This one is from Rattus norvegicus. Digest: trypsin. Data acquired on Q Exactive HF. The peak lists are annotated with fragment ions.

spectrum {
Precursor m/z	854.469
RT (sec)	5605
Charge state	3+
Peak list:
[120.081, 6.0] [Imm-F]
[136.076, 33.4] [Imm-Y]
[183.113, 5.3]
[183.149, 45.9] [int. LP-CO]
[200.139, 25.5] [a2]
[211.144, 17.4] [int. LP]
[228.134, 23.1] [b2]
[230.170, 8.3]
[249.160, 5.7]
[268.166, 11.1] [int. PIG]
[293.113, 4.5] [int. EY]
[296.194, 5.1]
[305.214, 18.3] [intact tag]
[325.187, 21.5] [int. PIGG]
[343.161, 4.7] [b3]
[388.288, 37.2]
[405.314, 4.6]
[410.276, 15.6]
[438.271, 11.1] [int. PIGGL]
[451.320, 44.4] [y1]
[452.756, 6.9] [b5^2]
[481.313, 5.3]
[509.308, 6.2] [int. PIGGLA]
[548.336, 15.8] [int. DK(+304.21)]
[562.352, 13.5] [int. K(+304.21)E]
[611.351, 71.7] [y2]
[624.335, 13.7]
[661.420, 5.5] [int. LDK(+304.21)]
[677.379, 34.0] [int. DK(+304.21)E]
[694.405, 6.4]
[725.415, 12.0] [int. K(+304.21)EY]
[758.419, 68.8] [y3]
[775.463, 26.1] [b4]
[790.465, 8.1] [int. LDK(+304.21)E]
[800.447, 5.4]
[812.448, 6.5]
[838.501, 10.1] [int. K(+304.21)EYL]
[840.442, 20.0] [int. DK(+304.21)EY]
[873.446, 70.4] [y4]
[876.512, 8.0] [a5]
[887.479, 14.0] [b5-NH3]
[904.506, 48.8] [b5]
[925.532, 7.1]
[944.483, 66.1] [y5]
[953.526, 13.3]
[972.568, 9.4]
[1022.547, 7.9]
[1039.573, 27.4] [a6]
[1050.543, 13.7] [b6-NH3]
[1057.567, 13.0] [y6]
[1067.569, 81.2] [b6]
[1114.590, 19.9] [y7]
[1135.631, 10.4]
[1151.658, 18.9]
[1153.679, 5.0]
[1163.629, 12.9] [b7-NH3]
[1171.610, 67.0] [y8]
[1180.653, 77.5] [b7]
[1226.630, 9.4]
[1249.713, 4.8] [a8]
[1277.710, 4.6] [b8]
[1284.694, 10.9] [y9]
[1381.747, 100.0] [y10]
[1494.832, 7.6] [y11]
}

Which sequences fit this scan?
{"NLDK(+304.21)EYLPIGGLADFC(+57.02)K(+304.21)": "confident, 99%"}

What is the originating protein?
Aspartate aminotransferase, mitochondrial (Got2, P00507), residues 91 to 107 (other genes whose proteins hold it: 1).

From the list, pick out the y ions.
y1, y2, y3, y4, y5, y6, y7, y8, y9, y10 and y11.